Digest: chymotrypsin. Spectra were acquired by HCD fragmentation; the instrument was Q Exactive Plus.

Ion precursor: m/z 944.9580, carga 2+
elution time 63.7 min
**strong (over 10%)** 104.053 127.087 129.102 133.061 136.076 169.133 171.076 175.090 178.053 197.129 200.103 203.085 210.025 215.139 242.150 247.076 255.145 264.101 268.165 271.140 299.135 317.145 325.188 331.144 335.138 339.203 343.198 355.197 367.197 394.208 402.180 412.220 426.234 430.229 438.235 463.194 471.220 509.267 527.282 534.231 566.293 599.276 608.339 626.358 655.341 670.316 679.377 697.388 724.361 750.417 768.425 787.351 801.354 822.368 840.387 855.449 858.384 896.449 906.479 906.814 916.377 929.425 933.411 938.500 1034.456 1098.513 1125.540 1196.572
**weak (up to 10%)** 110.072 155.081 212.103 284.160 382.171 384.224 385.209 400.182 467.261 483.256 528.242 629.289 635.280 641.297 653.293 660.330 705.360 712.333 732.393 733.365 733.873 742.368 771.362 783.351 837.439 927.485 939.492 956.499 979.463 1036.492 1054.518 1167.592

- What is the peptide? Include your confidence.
  1. GALTSPVAASTPNSTAGAAMN (99%)

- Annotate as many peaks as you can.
  104.053 Imm-M
133.061 y1
169.133 internal PV-CO
175.090 internal AM-CO
197.129 internal PV
200.103 internal AGA
203.085 internal AM
212.103 internal PN
215.139 internal LT
242.150 b3
247.076 y2-NH3
264.101 y2
268.165 internal PVA
271.140 internal AGAA
284.160 internal SPV
299.135 internal PNS
317.145 internal STAG
325.188 b4-H2O
331.144 internal GAAM
335.138 y3
339.203 internal PVAA
343.198 b4
355.197 internal SPVA
385.209 internal TSPV
400.182 internal STPN
412.220 b5-H2O
426.234 internal PVAAS
430.229 b5
463.194 y5
471.220 internal PNSTA
509.267 b6-H2O
527.282 b6
528.242 internal PNSTAG
534.231 y6
608.339 b7-H2O
635.280 y7
679.377 b8-H2O
697.388 b8
750.417 b9-H2O
768.425 b9
837.439 b10-H2O
855.449 b10
916.377 y10-NH3
933.411 y10
938.500 b11-H2O
956.499 b11
1034.456 y11
1167.592 b13

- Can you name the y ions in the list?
  y1, y2, y3, y5, y6, y7, y10 and y11.

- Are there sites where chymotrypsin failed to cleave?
  1 (after L3).

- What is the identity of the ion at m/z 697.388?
  At m/z 697.388 the ion is b8, which denotes the first 8 residues (GALTSPVA), charge 1+.